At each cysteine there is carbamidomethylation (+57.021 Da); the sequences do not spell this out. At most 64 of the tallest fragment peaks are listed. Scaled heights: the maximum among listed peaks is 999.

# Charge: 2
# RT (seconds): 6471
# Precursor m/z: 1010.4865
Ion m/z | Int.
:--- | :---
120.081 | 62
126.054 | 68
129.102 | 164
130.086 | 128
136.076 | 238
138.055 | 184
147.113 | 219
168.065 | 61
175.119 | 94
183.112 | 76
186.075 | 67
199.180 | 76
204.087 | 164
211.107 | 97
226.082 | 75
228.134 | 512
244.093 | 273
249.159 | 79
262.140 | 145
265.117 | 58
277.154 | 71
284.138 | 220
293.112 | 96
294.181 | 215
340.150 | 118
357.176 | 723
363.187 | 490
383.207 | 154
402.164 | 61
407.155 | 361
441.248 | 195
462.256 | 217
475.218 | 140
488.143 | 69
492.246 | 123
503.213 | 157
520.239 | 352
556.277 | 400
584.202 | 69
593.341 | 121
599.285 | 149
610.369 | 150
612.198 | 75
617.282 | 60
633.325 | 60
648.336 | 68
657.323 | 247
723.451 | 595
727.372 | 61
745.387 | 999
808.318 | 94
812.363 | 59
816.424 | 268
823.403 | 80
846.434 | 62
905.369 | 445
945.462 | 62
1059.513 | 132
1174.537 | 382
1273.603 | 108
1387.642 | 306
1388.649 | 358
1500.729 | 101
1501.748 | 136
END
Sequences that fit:
1. INEYINVDNEAPWVTDK	99%
Molecular formula: C90H134N22O31; Calculated mass: 2018.9585 Da; Precursor error: -0.0 ppm; Matched intensity: 67%; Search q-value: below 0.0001; Order taken from the database: I1-N2
Fragment matches: 129.102 -> y1-18; 130.086 -> y1-17; 136.076 -> Y immonium; 147.113 -> y1; 211.107 -> b2-17; 226.082 -> internal NE-18; 228.134 -> b2; 244.093 -> internal NE; 249.159 -> internal YI-28; 262.140 -> y2; 265.117 -> internal EY-28; 277.154 -> internal YI; 284.138 -> internal PW; 293.112 -> internal EY; 340.150 -> b3-17; 357.176 -> b3; 363.187 -> y3; 383.207 -> internal PWV; 407.155 -> internal NEY; 462.256 -> y4; 492.246 -> a4; 503.213 -> b4-17; 520.239 -> b4; 599.285 -> internal PWVTD; 633.325 -> b5; 648.336 -> y5; 727.372 -> y6-18; 745.387 -> y6; 816.424 -> y7; 823.403 -> y14-18^2+; 846.434 -> b7; 945.462 -> y8; 1059.513 -> y9; 1174.537 -> y10; 1273.603 -> y11; 1387.642 -> y12; 1388.649 -> y12 M+1; 1500.729 -> y13

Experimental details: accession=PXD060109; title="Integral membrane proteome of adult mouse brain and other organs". The analysed material came from Mus musculus. Conditions of this sample: genotype: wild type; material: intestine; extract: integral membrane fraction (carbonate-extracted); time: adult. Proteolysis: trypsin.